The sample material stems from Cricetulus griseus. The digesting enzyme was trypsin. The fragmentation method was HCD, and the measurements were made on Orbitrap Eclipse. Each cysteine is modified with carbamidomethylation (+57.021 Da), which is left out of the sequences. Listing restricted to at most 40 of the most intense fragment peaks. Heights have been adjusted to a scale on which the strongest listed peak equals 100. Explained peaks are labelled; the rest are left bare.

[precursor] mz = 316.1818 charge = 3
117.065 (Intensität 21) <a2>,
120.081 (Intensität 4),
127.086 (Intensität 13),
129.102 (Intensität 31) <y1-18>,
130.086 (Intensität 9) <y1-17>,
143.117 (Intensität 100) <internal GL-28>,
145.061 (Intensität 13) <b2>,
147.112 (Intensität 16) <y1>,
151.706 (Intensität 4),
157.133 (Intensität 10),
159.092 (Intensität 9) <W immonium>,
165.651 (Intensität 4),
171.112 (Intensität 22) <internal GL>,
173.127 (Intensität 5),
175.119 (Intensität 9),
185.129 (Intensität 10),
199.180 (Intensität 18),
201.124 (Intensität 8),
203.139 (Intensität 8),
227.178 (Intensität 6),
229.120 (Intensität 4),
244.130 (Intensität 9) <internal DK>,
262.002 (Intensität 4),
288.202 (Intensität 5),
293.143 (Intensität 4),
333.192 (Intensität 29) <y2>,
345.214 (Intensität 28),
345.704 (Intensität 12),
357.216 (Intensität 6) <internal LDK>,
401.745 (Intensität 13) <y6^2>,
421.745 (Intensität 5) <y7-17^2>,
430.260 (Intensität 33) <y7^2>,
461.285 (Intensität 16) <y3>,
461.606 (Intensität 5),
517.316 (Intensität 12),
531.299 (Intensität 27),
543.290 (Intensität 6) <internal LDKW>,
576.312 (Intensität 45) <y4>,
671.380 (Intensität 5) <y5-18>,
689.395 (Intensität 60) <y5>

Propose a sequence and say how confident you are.
SGLLDKWK
Posterior probability: 0.99

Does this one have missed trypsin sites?
Missed cleavage count: 1; located after K6.

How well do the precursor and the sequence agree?
-5.1 ppm, based on a calculated m/z of 316.1834.

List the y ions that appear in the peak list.
y1, y2, y3, y4, y5, y6 and y7.